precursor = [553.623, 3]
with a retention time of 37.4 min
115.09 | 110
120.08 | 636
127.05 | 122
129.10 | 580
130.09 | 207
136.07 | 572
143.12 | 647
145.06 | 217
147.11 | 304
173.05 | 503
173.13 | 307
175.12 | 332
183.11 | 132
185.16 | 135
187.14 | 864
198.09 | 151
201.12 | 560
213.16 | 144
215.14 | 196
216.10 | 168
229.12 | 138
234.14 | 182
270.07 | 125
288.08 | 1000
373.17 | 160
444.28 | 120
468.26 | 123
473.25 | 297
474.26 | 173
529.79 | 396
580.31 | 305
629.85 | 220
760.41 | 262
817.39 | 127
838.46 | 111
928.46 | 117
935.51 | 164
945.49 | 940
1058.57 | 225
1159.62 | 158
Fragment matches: 147.11 [y1], 234.14 [y2], 444.28 [y4], 760.41 [y6], 945.49 [y8], 473.25 [y8++], 1058.57 [y9], 529.79 [y9++], 1159.62 [y10], 580.31 [y10++], 629.85 [y11++], 173.05 [b2], 288.08 [b3], 129.10 [y1-H2O], 130.09 [y1-NH3], 928.46 [y8-NH3], 270.07 [b3-H2O], 145.06 [a2], 173.13 [int VT-CO], 183.11 [int VT-H2O], 185.16 [int IV-CO], 187.14 [int TI-CO], 201.12 [int VT], 213.16 [int IV], 215.14 [int TI], 229.12 [int DI]
Best match: DGDIVTIGQC[+57.0215]RPLSK (confident, 99%)
Modifications: carbamidomethylation on C10
Elemental formula: C69H119N21O24S
Share of listed intensity explained: 71%
Protein's organism: Phaeodactylum tricornutum
Observed mass: 1657.847 Da

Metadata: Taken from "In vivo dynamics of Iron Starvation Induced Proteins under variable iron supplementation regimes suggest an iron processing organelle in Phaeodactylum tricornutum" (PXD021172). Derived from Phaeodactylum tricornutum. Recorded for this sample: material: cells. The sample was digested using trypsin. Spectra from Q Exactive Plus.